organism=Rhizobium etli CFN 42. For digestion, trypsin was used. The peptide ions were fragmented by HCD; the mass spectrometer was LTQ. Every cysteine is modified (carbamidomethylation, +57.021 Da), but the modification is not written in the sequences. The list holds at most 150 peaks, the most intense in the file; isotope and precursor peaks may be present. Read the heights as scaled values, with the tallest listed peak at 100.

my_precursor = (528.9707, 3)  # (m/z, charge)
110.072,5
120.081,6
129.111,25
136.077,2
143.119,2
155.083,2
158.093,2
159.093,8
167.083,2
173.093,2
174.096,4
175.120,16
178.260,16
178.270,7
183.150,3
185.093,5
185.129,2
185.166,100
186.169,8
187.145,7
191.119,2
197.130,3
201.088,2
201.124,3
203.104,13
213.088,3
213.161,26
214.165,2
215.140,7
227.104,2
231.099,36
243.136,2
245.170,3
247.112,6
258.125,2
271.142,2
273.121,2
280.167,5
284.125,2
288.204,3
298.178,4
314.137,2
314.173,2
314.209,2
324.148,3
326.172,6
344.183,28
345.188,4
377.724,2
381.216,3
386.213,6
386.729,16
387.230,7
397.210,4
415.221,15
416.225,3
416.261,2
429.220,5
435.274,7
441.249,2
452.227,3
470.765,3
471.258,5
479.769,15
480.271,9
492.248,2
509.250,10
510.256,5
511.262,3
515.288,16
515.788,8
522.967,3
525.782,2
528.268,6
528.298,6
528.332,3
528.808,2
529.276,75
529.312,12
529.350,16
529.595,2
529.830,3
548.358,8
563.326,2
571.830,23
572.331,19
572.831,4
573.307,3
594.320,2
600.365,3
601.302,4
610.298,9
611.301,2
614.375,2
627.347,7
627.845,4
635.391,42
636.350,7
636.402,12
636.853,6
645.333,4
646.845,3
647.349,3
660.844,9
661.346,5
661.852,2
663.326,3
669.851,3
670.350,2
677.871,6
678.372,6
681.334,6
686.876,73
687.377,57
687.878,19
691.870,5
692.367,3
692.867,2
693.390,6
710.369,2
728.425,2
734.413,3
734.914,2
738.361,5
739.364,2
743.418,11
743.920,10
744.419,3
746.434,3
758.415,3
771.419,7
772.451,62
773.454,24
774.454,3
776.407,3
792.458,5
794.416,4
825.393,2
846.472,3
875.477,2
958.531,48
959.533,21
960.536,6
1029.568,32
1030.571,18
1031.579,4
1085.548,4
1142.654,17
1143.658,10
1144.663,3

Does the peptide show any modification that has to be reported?
No, none to report.

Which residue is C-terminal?
Residue: arginine (R).

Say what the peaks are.
175.12 y1 +R; 288.20 y2 +I; 435.27 y3 +F; 548.36 y4 +L; 635.39 y5 +S; 772.45 y6 +H; 386.73 y6++; 958.53 y7 +W; 479.77 y7++; 1029.57 y8 +A; 515.29 y8++; 1142.65 y9 +L; 571.83 y9++; 636.35 y10++ +E; 686.88 y11++ +T; 743.42 y12++ +I; 213.16 b2 +VI; 314.21 b3 +T; 158.09 y1-NH3; 377.72 y6-H2O++; 470.77 y7-H2O++; 471.26 y7-NH3++; 627.35 y10-H2O++; 677.87 y11-H2O++; 734.41 y12-H2O++; 185.17 a2; 522.97 prec-H2O+++; 185.13 LA internal; 187.15 IT-CO internal; 197.13 IT-H2O internal; 201.12 SL internal; 203.10 TE-CO internal; 213.09 TE-H2O internal; 215.14 IT internal; 231.10 TE internal; 243.14 EL internal; 258.13 AW internal; 314.17 ELA internal; 324.15 WH internal; 326.17 ITE-H2O internal; 344.18 ITE internal; 415.22 TELA internal; 110.07 immonium H; 120.08 immonium F; 159.09 immonium W; 186.17 a2 M+1; 214.17 b2 M+1; 345.19 ITE internal M+1; 387.23 y6++ M+1; 416.23 TELA internal M+1; 480.27 y7++ M+1; 515.79 y8++ M+1; 572.33 y9++ M+1; 572.83 y9++ M+2; 627.85 y10-H2O++ M+1; 636.85 y10++ M+1; 678.37 y11-H2O++ M+1; 687.38 y11++ M+1; 687.88 y11++ M+2; 734.91 y12-H2O++ M+1; 743.92 y12++ M+1; 744.42 y12++ M+2; 773.45 y6 M+1; 774.45 y6 M+2; 959.53 y7 M+1; 960.54 y7 M+2; 1030.57 y8 M+1; 1031.58 y8 M+2; 1143.66 y9 M+1; 1144.66 y9 M+2

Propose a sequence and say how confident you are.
{"VITELAWHSLFIR": 0.99}

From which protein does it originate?
Phosphoenolpyruvate carboxykinase (ATP) (pckA, Q2KE66), residues 126 to 138.

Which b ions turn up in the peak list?
b2 and b3.

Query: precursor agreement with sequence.
The expected m/z is 528.9681, making the error +5.0 ppm.